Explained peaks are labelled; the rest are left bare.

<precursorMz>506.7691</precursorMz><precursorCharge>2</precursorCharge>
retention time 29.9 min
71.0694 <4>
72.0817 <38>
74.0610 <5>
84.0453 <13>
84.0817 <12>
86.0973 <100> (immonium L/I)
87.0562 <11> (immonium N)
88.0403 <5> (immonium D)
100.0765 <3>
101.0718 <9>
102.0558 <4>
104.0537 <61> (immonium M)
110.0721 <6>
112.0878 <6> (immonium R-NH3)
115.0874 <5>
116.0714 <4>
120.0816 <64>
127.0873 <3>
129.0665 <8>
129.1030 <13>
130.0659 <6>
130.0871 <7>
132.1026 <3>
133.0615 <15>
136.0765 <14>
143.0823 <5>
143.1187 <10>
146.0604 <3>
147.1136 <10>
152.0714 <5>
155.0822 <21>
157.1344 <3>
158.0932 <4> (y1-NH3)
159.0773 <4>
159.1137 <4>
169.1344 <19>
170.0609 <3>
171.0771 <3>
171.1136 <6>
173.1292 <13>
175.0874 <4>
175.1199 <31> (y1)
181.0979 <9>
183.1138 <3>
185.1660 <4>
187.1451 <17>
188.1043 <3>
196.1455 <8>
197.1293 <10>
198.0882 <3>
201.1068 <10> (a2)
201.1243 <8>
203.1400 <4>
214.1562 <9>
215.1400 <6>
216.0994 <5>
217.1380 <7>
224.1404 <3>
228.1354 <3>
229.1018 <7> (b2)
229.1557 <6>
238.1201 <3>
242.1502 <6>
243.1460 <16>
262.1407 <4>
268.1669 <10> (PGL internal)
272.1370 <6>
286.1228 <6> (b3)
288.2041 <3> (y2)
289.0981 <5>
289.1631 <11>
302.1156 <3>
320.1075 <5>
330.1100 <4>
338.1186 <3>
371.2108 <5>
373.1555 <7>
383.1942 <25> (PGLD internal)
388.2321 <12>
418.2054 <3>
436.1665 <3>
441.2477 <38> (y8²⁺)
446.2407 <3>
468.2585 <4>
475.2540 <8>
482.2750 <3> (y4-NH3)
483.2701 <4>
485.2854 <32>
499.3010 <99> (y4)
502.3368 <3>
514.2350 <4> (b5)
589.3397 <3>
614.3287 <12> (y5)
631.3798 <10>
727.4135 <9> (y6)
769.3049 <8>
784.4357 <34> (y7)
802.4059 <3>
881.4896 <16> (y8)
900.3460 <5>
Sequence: MPGLDPNLR
Estimated confidence: 0.99
Other contenders: none close
Formula: C43H73N13O13S
Mass error: +6.4 ppm
Matched intensity: 44%
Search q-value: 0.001
Protein: S1 RNA-binding domain-containing protein 1 (SRBD1, Q8N5C6)
Taxon: Homo sapiens
Precursor neutral mass: 1011.524 Da
Termini: one end was not made by the enzyme
Residues whose order the peaks leave open: P6-N7

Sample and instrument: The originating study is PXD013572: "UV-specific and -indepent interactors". The material is from Homo sapiens. Chromatin-enriched fractions, benzonase-solubilised, GFP-Trap pull-down 1 h after UV-C (20 J/m2) or mock; on-bead trypsin digestion, C18 StageTip desalting; EASY-nLC 1000 C18 nanoLC, Q Exactive positive-mode top-7 DDA, label-free quantification in MaxQuant. Sample details: strain: U2OS Flp-In/T-REx; material: cells, chromatin-enriched fraction; treatment: UV-C irradiation; dose: 20 J/m2; time: 1 h after UV; medium: DMEM with 10% fetal bovine serum. Digestion protease: trypsin. Mass spectrometer: Q Exactive. Fragmentation method: HCD.